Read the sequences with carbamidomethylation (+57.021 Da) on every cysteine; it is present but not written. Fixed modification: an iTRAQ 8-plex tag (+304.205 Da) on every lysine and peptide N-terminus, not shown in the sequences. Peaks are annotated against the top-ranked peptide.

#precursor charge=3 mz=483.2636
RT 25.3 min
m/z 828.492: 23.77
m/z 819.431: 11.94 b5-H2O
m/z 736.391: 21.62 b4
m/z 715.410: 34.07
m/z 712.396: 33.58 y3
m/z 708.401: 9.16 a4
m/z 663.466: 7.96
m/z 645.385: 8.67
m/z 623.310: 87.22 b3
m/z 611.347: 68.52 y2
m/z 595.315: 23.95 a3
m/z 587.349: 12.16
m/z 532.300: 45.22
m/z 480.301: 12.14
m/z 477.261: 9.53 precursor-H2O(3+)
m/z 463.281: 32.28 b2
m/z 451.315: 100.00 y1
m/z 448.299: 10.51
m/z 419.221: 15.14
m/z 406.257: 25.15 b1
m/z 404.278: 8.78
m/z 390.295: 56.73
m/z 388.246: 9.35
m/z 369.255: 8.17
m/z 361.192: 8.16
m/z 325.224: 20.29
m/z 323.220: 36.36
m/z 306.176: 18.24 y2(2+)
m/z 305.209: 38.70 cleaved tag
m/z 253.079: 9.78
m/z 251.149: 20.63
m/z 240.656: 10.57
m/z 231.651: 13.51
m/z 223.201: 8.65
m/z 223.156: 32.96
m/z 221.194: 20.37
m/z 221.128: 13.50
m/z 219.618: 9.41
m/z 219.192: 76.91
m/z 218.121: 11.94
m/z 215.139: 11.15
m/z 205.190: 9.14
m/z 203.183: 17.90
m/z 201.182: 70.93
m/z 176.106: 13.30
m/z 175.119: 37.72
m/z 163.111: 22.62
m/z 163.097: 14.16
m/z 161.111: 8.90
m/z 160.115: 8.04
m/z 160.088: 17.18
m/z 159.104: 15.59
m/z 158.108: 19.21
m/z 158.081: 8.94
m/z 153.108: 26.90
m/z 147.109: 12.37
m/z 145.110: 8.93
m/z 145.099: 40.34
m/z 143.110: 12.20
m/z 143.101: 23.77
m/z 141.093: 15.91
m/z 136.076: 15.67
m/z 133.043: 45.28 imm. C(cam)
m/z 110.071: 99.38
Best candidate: TGCLTCK
ID confidence: firm, 99%
Other possibilities: none close
Modifications: only the fixed ones
Precursor mass error: -6.5 ppm
Matched intensity: 33%
Precursor neutral mass: 1446.769 Da

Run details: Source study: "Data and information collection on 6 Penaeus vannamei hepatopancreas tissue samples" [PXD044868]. Source species: Penaeus vannamei. Sample details: material: hepatopancreas; treatment: white spot syndrome virus infection; time: 12 h post infection. For digestion, trypsin was used. The instrument used was Q Exactive HF.